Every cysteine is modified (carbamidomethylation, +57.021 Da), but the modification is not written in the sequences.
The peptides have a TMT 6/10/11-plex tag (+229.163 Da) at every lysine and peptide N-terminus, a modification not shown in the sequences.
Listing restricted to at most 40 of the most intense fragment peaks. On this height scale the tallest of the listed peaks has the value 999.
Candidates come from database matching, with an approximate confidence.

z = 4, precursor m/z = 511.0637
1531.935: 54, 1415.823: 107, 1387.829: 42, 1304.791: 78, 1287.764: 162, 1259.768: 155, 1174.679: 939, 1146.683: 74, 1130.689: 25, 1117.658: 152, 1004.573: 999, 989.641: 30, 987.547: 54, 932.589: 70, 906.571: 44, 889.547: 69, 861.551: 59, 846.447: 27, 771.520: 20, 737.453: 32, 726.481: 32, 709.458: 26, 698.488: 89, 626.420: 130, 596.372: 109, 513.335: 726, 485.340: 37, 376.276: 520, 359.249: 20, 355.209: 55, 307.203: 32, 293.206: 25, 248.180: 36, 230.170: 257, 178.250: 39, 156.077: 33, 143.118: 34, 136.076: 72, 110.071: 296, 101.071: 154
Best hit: RVQLYDLGLQIHK, probability 99%
PTMs: only the fixed ones; Chemical formula: C88[13C]8H159N23[15N]2O23; Error: +0.4 ppm; Intensity explained: 90%; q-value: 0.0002; Protein: Lipopolysaccharide-binding protein (LBP, P18428); Position in protein: 455-467; Species: Homo sapiens; Observed mass: 2040.226 Da
Fragment assignments:
ion	m/z
y1	376.276
y2	513.335
y3	626.420
b2	485.340
b3++	307.203
b4	726.481
b5	889.547
b6	1004.573
b7	1117.658
b8	1174.679
b9	1287.764
b10	1415.823
y1-NH3	359.249
y4-NH3	737.453
b3-NH3	596.372
b4-NH3	709.458
b6-NH3	987.547
a4	698.488
a5	861.551
a8	1146.683
a9	1259.768
a10	1387.829
immonium Q	101.071
immonium H	110.071
immonium Y	136.076
whole tag	230.170

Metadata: Species of origin: Homo sapiens. Sample details: material: secretome (cell culture supernatant). The proteins were cleaved with trypsin. The instrument in this experiment was Q Exactive.